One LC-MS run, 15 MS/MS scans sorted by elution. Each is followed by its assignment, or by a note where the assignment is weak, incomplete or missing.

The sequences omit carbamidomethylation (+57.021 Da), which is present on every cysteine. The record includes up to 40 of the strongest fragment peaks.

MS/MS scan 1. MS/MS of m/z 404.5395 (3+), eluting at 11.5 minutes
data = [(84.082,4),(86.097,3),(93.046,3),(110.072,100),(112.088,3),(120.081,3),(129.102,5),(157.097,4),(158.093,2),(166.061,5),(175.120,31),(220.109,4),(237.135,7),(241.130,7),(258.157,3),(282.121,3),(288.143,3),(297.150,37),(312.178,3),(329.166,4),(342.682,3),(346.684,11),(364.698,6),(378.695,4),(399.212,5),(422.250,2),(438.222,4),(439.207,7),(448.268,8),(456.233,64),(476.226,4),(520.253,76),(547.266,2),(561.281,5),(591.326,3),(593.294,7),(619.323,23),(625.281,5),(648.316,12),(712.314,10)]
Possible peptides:
- TRFDVHGSHR (confidence 0.99)
Error: +0.9 ppm
Backbone bonds with an ion: 7 of 9
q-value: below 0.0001
Interpreted peaks:
110.072 immonium H
520.253 b4
456.233 y4
297.150 y5 2+
175.120 y1
619.323 b5
346.684 y6 2+
241.130 b2-NH3
593.294 y5
439.207 y4-NH3
237.135 internal VH
399.212 y3
438.222 y4-H2O
378.695 b6 2+
220.109 y4-NH3 2+
112.088 immonium R-NH3
258.157 b2
282.121 internal HGS
312.178 y2
288.143 y5-H2O 2+
591.326 a5
120.081 immonium F
158.093 y1-NH3
547.266 y9-NH3 2+

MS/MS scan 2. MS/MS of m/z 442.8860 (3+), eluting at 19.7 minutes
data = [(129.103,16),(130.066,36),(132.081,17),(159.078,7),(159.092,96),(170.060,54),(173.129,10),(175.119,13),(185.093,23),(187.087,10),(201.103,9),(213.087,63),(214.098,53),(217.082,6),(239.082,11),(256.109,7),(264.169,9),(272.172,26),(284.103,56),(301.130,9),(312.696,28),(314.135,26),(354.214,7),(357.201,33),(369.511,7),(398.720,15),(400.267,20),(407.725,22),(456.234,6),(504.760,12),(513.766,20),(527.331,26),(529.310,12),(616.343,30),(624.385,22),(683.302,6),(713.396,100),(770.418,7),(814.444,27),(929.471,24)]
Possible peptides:
- WNPDTPSEKPR (confidence 0.99)
Error: -0.2 ppm
Backbone bonds with an ion: 9 of 10
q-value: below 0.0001
Interpreted peaks:
713.396 y6
159.092 immonium W
213.087 internal PD
284.103 b2-NH3
357.201 y6 2+
616.343 y5
814.444 y7
272.172 y2
314.135 internal PDT
929.471 y8
185.093 internal PS
407.725 y7 2+
513.766 y9 2+
400.267 y3
398.720 y7-H2O 2+
175.119 y1
529.310 y4
504.760 y9-H2O 2+
301.130 b2
456.234 y8-H2O 2+
217.082 internal DT

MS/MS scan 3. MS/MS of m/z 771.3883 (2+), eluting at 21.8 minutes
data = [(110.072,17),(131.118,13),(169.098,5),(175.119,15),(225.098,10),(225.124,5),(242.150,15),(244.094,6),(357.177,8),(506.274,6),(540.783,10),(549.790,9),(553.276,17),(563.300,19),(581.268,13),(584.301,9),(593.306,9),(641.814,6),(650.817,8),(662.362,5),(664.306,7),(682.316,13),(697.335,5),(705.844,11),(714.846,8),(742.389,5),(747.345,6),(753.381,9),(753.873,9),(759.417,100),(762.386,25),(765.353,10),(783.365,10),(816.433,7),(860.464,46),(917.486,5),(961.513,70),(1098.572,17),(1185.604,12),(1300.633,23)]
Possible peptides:
- IQDSHTTPVGPAYR (confidence 0.99)
Error: -0.9 ppm
Backbone bonds with an ion: 11 of 13
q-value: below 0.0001
Interpreted peaks:
759.417 y7
961.513 y9
860.464 y8
762.386 precursor-H2O 2+
1300.633 y12
563.300 y5
1098.572 y10
553.276 a5
110.072 immonium H
242.150 b2
175.119 y1
581.268 b5
682.316 b6
1185.604 y11
705.844 y13-H2O 2+
783.365 b7
225.098 internal SH
765.353 b7-H2O
540.783 y10-H2O 2+
549.790 y10 2+
584.301 y11-H2O 2+
593.306 y11 2+
357.177 b3
714.846 y13 2+
650.817 y12 2+
664.306 b6-H2O
244.094 internal QD
506.274 y4
641.814 y12-H2O 2+
225.124 b2-NH3
662.362 y6
742.389 y7-NH3
169.098 internal PA

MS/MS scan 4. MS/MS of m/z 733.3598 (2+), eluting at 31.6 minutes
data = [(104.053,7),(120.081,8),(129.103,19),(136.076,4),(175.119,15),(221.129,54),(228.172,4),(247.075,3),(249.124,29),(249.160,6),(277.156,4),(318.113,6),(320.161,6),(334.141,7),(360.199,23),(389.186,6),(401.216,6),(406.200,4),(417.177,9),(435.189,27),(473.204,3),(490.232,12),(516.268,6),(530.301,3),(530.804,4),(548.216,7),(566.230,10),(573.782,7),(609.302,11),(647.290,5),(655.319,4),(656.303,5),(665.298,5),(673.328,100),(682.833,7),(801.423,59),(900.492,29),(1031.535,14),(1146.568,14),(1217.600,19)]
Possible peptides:
- TFADMVKPTDANR (confidence 0.99)
Error: +1.3 ppm
Backbone bonds with an ion: 9 of 12
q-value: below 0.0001
Interpreted peaks:
673.328 y6
801.423 y7
221.129 a2
249.124 b2
900.492 y8
435.189 b4
360.199 y3
1217.600 y11
175.119 y1
1031.535 y9
1146.568 y10
609.302 y11 2+
566.230 b5
417.177 b4-H2O
120.081 immonium F
682.833 y12 2+
573.782 y10 2+
548.216 b5-H2O
104.053 immonium M
334.141 internal FAD
318.113 internal ADM
516.268 y9 2+
320.161 b3
401.216 y7 2+
656.303 y6-NH3
665.298 b6
647.290 b6-H2O
228.172 internal VK
655.319 y6-H2O
247.075 internal DM

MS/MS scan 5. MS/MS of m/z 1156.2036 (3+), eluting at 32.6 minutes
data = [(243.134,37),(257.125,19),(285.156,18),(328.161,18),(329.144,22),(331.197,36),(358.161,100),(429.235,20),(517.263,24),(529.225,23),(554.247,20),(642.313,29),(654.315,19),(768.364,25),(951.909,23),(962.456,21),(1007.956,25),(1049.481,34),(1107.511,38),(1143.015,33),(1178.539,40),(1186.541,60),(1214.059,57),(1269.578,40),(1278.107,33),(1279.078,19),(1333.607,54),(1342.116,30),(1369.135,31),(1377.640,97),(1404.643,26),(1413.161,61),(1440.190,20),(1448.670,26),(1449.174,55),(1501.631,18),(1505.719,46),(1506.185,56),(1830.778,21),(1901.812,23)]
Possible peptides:
- IEDVNAAAQQAAAAQLASQNAEDHSGHNHGEPSK (confidence 0.99)
Error: -0.1 ppm
Backbone bonds with an ion: 23 of 33
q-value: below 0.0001
Interpreted peaks:
358.161 b3
1377.640 y27 2+
1413.161 y28 2+
1186.541 y11
1214.059 y24 2+
1449.174 y29 2+ isotope
1333.607 y26-NH3 2+
1505.719 y30 2+
1178.539 y23 2+
1269.578 y25-NH3 2+
1107.511 y21 2+
243.134 b2
331.197 y3
1049.481 y10
1278.107 y25 2+
1143.015 y22 2+
1369.135 y27-NH3 2+
1342.116 y26 2+
642.313 b6
1404.643 y28-NH3 2+
1448.670 y29 2+
1007.956 y19 2+
768.364 y7
517.263 y5
1901.812 y18
329.144 internal DVN
962.456 y9
1830.778 y17
554.247 b5-NH3
257.125 internal QQ
654.315 y6
285.156 internal VNA
1501.631 y14
328.161 internal AQQ

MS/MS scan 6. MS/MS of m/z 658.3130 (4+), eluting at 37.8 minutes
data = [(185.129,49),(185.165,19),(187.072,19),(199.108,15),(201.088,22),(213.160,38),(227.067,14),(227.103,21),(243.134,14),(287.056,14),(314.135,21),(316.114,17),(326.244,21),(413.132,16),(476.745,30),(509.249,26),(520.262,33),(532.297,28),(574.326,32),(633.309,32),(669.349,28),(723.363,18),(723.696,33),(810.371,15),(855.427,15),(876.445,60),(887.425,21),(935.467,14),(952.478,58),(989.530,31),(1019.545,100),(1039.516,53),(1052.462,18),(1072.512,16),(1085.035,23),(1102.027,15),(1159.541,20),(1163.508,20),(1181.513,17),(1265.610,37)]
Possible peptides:
- LAEDGEEIGHSLNPESPWHHTFK (confidence 0.90)
Error: +1.2 ppm
Backbone bonds with an ion: 7 of 22
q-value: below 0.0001
Interpreted peaks:
952.478 y7
1039.516 y8
185.129 b2
1265.610 y10
520.262 y8 2+
633.309 y10 2+
476.745 y7 2+
669.349 y5
887.425 y15 2+
314.135 internal PES
316.114 internal AED
855.427 y6

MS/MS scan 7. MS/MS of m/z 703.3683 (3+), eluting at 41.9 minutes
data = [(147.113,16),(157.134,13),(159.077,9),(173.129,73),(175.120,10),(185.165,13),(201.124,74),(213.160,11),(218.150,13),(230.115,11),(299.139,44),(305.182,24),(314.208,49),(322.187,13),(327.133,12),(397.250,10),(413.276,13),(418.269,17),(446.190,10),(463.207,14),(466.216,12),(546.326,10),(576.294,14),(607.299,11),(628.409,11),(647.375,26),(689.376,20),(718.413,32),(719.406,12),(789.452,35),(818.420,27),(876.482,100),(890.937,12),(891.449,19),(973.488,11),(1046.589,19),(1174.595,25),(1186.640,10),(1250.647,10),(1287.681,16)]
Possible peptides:
- TVLVTGASEGM[Oxidation]GLSAATQLSAK (confidence 0.99)
Error: -0.0 ppm
Backbone bonds with an ion: 14 of 21
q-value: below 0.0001
Interpreted peaks:
876.482 y9
201.124 b2
173.129 a2
314.208 b3
789.452 y8
718.413 y7
647.375 y6
305.182 y3
1046.589 y11
418.269 y4
147.113 y1
413.276 b4
185.165 internal VL-CO
218.150 y2
230.115 internal TQ
213.160 internal VL
546.326 y5
1250.647 y13
1186.640 y13-CH4SO
159.077 internal TG
Another precursor seems to contribute: YYGGNQHIDQIELLCQR (3+, m/z 703.00): y1 175.120, b2 327.133, y3 463.207, y4 576.294, y5 689.376, y6 818.420, y9 1174.595, y10 1287.681

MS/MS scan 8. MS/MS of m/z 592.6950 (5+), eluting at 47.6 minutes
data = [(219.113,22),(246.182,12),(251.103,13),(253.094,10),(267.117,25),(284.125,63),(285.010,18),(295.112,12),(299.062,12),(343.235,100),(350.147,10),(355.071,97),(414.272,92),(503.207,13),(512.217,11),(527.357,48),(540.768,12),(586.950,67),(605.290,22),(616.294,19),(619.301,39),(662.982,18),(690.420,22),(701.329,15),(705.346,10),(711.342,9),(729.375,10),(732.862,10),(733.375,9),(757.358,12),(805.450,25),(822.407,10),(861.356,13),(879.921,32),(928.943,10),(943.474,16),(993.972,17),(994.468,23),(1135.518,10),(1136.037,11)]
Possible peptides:
- YMAHILVDHEISPHDPMPADYLAPVK (confidence 0.99)
Error: -0.7 ppm
Backbone bonds with an ion: 19 of 25
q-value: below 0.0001
Interpreted peaks:
343.235 y3
414.272 y4
586.950 b15 3+
284.125 internal PAD
527.357 y5
619.301 b16 3+
879.921 b15 2+
805.450 y7
267.117 a2
994.468 b17 2+ isotope
690.420 y6
605.290 b10 2+
616.294 b5
662.982 b17 3+
993.972 b17 2+
943.474 b8
503.207 b4
295.112 b2
246.182 y2
540.768 b9 2+
757.358 b20 3+
512.217 internal PMPAD
1135.518 b20 2+
253.094 internal DH
705.346 b12 2+
729.375 b6
350.147 internal PHD
822.407 b14 2+
711.342 y19 3+

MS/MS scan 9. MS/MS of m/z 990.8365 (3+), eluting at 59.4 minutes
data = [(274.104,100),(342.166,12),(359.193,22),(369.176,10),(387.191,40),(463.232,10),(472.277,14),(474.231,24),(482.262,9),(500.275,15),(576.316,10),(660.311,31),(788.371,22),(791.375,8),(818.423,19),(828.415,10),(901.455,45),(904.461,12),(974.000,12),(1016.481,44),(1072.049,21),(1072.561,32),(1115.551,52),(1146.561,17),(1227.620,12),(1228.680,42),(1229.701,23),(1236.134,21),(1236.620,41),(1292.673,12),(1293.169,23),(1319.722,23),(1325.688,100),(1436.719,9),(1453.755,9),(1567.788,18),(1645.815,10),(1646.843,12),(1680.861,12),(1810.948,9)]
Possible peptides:
- TGDLLDNVPVHELNQPIVDLQWSPDR (confidence 0.99)
Error: -0.2 ppm
Backbone bonds with an ion: 16 of 25
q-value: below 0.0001
Interpreted peaks:
1325.688 y11
274.104 b3
1115.551 y9
901.455 y7
1016.481 y8
387.191 b4
660.311 y5
474.231 y4
1293.169 b23 2+ isotope
359.193 a4
788.371 y6
1072.049 y18 2+
1236.134 y21 2+
1567.788 y13
500.275 b5
472.277 a5
1227.620 y21-NH3 2+
974.000 y16 2+
1680.861 y14
1292.673 b23 2+
828.415 b8
1645.815 b15
369.176 b4-H2O
463.232 internal PVHE
576.316 internal PVHEL
1453.755 y12
482.262 b5-H2O
1436.719 y12-NH3

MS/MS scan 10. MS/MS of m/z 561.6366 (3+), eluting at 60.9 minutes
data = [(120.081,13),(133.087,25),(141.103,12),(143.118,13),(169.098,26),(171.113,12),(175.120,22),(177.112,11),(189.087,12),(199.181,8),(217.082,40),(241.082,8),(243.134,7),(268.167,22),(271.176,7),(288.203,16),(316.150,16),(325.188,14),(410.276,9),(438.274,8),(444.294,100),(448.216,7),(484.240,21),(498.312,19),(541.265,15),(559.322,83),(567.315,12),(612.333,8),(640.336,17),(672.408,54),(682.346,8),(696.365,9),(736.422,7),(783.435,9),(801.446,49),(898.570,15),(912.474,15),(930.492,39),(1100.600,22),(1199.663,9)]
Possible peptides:
- TDVPAVGLEELDGVLR (confidence 0.99)
Error: -0.4 ppm
Backbone bonds with an ion: 12 of 15
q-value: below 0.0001
Interpreted peaks:
444.294 y4
559.322 y5
672.408 y6
801.446 y7
217.082 b2
930.492 y8
169.098 internal PA
1100.600 y10
175.120 y1
268.167 internal VPA
484.240 b5
640.336 b7
288.203 y2
316.150 b3
912.474 y8-H2O
325.188 internal PAVG
143.118 internal AV-CO
567.315 internal PAVGLE
171.113 internal AV
189.087 a2
141.103 internal PA-CO
783.435 y7-H2O
1199.663 y11
438.274 internal PAVGL
612.333 a7
243.134 internal LE
271.176 y2-NH3

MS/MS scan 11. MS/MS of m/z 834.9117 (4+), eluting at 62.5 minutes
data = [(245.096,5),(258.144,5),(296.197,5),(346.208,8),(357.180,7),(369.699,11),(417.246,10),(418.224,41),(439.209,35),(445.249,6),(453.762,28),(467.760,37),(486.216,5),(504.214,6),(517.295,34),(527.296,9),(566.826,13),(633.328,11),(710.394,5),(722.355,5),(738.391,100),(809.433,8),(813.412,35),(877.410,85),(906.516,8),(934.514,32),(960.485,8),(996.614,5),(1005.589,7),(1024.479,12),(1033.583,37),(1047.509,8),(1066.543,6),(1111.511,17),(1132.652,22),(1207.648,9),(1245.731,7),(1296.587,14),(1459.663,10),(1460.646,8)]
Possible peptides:
- AAIRDPNPVVVLENELM[Oxidation]YGQSFPM[Oxidation]SEAAQK (confidence 0.99)
Error: +0.3 ppm
Backbone bonds with an ion: 16 of 29
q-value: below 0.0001
Interpreted peaks:
738.391 b7
877.410 y8
418.224 b8 2+
1033.583 b10
467.760 b9 2+
813.412 y8-CH4SO
439.209 y8 2+
517.295 b10 2+
934.514 b9
1132.652 b11
1111.511 y10
1296.587 y12
566.826 b11 2+
1024.479 y9
633.328 y6
369.699 b7 2+
417.246 y4
1459.663 y13
527.296 b5
346.208 y3
809.433 b15 2+
960.485 y9-CH4SO
1047.509 y10-CH4SO
906.516 a9
357.180 internal LEN
1005.589 a10
1245.731 b12
504.214 internal NELM[Oxidation]
245.096 internal PM[Oxidation]
710.394 a7
258.144 y2-NH3
296.197 internal PVV

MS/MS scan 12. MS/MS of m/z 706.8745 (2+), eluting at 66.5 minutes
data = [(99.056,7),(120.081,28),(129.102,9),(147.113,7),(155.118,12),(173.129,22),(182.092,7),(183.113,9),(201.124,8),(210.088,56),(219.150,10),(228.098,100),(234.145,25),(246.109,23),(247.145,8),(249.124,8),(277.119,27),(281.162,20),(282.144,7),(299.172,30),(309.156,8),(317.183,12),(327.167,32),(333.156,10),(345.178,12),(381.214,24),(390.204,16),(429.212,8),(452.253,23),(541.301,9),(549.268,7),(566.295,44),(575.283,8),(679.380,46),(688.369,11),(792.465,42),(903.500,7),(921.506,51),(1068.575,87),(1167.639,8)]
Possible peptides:
- GSTVFEIINAFSK (confidence 0.99)
Error: -0.2 ppm
Backbone bonds with an ion: 10 of 12
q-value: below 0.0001
Interpreted peaks:
228.098 b3-H2O
1068.575 y9
921.506 y8
679.380 y6
566.295 y5
792.465 y7
327.167 b4-H2O
299.172 internal INA
120.081 immonium F
277.119 internal FE
234.145 y2
381.214 y3
452.253 y4
246.109 b3
173.129 internal TV-CO
390.204 internal FEI
345.178 b4
317.183 a4
219.150 internal VF-CO
333.156 internal NAF
129.102 y1-H2O
183.113 internal TV-H2O
247.145 internal VF
1167.639 y10
201.124 internal TV
249.124 internal FE-CO
549.268 y5-NH3
147.113 y1
903.500 y8-H2O

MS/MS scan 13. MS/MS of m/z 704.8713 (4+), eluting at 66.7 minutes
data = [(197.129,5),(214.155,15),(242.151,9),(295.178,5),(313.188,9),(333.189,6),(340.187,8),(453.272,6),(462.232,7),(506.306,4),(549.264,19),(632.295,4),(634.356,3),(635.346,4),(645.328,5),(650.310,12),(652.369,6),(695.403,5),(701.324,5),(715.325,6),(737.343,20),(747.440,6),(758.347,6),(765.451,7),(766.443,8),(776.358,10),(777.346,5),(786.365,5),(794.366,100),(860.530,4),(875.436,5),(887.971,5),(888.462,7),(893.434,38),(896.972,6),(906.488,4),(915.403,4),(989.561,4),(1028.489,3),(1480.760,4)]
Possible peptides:
- QIAPIELLEASKDTAETLVGSTSEASR (confidence 0.90)
Error: +3.9 ppm
Backbone bonds with an ion: 11 of 26
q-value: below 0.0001
Interpreted peaks:
794.366 y8
893.434 y9
737.343 y7
549.264 y5
214.155 a2
650.310 y6
776.358 y8-H2O
313.188 b3
242.151 b2
340.187 internal PIE
462.232 y4
765.451 b7
333.189 y3
747.440 b7-H2O
453.272 internal PIEL
652.369 b6
896.972 b17-H2O 2+
777.346 y8-NH3
645.328 y13-H2O 2+
295.178 b3-H2O
695.403 internal PIELLE
860.530 b8-H2O
635.346 b6-NH3
632.295 y6-H2O
989.561 b9-H2O
634.356 b6-H2O

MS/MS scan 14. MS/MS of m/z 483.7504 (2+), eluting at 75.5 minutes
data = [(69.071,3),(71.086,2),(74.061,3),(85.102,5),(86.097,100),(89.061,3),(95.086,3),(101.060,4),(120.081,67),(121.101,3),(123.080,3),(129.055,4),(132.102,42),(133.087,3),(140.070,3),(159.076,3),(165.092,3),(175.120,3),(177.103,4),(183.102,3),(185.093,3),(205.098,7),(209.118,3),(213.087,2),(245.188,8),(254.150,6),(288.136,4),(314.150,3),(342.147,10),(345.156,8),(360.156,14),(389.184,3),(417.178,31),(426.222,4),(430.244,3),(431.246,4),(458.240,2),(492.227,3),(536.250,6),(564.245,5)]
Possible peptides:
- [Gln->pyro-Glu]-QTFGFGTIL (confidence 0.99)
Error: +0.4 ppm
Backbone bonds with an ion: 6 of 8
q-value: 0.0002
Interpreted peaks:
86.097 immonium L/I
120.081 immonium F
132.102 y1
417.178 b4
360.156 b3
342.147 b3-H2O
245.188 y2
205.098 internal FG
536.250 a5
564.245 b5
177.103 internal FG-CO
185.093 a2
74.061 immonium T
389.184 a4
159.076 internal GT
213.087 b2

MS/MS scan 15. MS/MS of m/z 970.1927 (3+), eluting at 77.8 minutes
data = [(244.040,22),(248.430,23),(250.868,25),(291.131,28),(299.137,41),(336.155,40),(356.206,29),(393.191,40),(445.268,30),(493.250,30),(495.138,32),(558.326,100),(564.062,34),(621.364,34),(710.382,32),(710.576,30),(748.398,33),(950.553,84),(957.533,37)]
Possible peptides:
- TAYYSFYLPVALALHQLNLATPSNLK (confidence 0.60)
- none of these (confidence 0.40)
Interpreted peaks:
558.326 y5
950.553 y18 2+
299.137 internal PSN
336.155 b3
957.533 y9
493.250 internal HQLN

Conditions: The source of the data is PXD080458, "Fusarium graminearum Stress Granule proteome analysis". Source species: Fusarium graminearum. The sample: extract: stress granule-enriched fraction. Enzymatic digestion was performed using trypsin. Recorded on Q Exactive.